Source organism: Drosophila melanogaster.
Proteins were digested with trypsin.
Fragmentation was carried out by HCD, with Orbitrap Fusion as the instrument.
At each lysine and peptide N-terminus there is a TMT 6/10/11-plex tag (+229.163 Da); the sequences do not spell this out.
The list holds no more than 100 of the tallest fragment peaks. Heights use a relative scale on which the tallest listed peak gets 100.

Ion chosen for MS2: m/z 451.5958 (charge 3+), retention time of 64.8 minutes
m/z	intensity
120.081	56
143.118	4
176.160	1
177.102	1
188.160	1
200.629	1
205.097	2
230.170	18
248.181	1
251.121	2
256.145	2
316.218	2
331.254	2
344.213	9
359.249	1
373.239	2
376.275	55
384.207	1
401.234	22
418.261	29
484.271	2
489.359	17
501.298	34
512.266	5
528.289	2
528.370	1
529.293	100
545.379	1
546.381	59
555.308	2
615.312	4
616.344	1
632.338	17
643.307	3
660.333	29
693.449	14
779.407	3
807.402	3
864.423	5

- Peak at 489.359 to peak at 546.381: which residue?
  The match is glycine (G): gap 57.022, residue mass 57.021.

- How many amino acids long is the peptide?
  Residues: 8.

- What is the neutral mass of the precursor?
  Neutral mass = 3 × (m/z − 1.00728) = 1351.766 Da.

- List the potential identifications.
  1. NGQMFGLK (prob. 99%)

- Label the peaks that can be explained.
  120.08 (imm F), 177.10 (internal FG-CO), 205.10 (internal FG), 230.17 (cleaved tag), 316.22 (a1), 344.21 (b1), 359.25 (y1-NH3), 373.24 (a2), 376.28 (y1), 384.21 (b2-NH3), 401.23 (b2), 489.36 (y2), 501.30 (a3), 512.27 (b3-NH3), 528.37 (y3-H2O), 529.29 (b3), 546.38 (y3), 632.34 (a4), 643.31 (b4-NH3), 660.33 (b4), 693.45 (y4), 779.41 (a5), 807.40 (b5), 864.42 (b6)

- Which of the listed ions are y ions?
  y1, y2, y3 and y4.